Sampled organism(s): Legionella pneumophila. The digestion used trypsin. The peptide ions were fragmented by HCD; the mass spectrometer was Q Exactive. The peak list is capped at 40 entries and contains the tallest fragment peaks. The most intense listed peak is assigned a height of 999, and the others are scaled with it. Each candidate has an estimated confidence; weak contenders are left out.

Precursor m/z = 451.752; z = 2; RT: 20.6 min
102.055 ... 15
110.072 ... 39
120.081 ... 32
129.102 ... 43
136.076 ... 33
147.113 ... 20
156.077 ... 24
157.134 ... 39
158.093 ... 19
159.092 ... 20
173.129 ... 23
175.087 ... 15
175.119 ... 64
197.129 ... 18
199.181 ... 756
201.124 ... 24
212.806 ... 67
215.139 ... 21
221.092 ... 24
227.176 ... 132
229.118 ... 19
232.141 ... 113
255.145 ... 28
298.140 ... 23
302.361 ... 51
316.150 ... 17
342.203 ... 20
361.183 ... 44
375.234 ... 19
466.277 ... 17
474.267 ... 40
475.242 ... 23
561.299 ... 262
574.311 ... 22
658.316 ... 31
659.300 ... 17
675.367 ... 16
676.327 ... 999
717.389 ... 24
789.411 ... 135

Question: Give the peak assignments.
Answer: 175.119 is y1; 232.141 is y2; 361.183 is y3; 474.267 is y4; 561.299 is y5; 676.327 is y6; 789.411 is y7; 227.176 is b2; 342.203 is b3; 158.093 is y1-NH3; 658.316 is y6-H2O; 659.300 is y6-NH3; 199.181 is a2; 173.129 is int(SL-CO); 201.124 is int(SL); 229.118 is int(ID); 298.140 is int(IDS-H2O); 316.150 is int(IDS)

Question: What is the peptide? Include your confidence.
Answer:
1. LIDSLQ(deam)GR 0.99

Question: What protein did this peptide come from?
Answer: IcmG protein (icmG, Q6QG00), residues 246 to 253; the same sequence is also encoded elsewhere (other genes: 3).

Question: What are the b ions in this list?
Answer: b2 and b3.

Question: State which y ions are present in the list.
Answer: y1, y2, y3, y4, y5, y6 and y7.